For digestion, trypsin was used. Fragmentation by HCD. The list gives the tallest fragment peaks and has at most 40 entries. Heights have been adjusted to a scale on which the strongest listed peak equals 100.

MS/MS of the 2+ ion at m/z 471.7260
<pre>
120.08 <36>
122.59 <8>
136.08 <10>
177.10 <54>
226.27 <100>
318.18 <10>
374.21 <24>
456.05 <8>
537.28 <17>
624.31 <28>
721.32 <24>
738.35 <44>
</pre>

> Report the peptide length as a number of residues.
Residue count: 8.

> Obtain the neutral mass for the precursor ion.
Taking the proton mass 1.00728 off the m/z and then multiplying by 2 gives 941.437 Da.

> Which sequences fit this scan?
GFNSYAQR
Probability correct: 99%

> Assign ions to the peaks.
120.08 Imm-F | 136.08 Imm-Y | 177.10 a2+ | 374.21 y3+ | 537.28 y4+ | 624.31 y5+ | 721.32 y6-NH3+ | 738.35 y6+

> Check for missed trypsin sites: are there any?
There are none.

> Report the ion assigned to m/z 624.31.
What appears at m/z 624.31 is y5+, namely the last 5 residues (SYAQR), charge 1+.

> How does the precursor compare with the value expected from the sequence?
Calc. m/z 471.7250, error +2.0 ppm.

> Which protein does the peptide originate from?
pyridoxal 5'-phosphate synthase (glutamine hydrolyzing) (CHLRE_15g643550v5, A0A2K3CWZ6, Chlamydomonas reinhardtii), residues 287 to 294.